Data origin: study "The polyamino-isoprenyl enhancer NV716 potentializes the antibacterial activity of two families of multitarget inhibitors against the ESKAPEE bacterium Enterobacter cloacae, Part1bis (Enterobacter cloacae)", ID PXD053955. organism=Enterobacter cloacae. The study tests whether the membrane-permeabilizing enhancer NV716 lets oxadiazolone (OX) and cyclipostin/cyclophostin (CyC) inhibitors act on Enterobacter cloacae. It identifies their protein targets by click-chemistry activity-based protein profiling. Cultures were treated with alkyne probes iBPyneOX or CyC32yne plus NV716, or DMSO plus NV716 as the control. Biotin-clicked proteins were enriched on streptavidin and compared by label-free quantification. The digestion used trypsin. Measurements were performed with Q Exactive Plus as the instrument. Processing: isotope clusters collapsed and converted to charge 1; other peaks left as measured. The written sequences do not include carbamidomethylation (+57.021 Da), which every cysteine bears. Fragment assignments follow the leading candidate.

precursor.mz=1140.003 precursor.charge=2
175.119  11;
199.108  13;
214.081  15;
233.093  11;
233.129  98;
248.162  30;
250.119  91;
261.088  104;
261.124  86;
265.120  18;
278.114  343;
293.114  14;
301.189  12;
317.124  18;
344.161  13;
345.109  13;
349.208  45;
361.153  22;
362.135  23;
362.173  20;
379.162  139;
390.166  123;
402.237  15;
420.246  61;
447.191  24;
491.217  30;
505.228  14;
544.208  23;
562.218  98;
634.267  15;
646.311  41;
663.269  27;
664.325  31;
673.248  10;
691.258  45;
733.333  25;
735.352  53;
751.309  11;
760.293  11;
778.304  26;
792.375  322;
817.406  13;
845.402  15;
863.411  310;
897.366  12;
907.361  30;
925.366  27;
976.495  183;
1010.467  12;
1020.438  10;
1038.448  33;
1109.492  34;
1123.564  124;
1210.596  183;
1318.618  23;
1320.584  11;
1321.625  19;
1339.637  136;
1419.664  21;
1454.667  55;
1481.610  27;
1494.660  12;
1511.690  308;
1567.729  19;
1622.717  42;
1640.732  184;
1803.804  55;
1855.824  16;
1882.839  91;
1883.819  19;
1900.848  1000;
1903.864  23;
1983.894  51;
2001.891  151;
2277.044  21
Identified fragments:
- 1900.848: y18
- 278.114: b2
- 792.375: y8
- 863.411: y9
- 1511.690: y15
- 1640.732: y16
- 976.495: y10
- 1210.596: y12
- 2001.891: y19
- 379.162: b3
- 1339.637: y13
- 1123.564: y11
- 390.166: int. PYE
- 261.088: b2-NH3
- 233.129: int. PY-CO
- 562.218: int. PYEGD
- 250.119: a2
- 1882.839: y18-H2O
- 261.124: int. PY
- 420.246: y4
- 1803.804: y17
- 1454.667: y14
- 735.352: y7
- 1983.894: y19-H2O
- 349.208: y3
- 691.258: int. PYEGDE
- 1622.717: y16-H2O
- 646.311: y6-H2O
- 491.217: int. TPYE
- 248.162: y2
- 447.191: int. PYEG
- 362.135: b3-NH3
- 361.153: b3-H2O
- 362.173: int. YTP
- 1321.625: y13-H2O
- 1883.819: y18-NH3
- 265.120: int. YT
- 845.402: y9-H2O
- 402.237: y4-H2O
- 293.114: int. YE
- 199.108: int. TP
- 344.161: int. YTP-H2O
- 1494.660: y15-NH3
Match: NYTPYEGDESFLAGAT[+27.9949]DATTK, good, 90%
Modifications: formylation on T16
Chemical formula: C99H143N23O39
Calculated mass: 2277.9914 Da
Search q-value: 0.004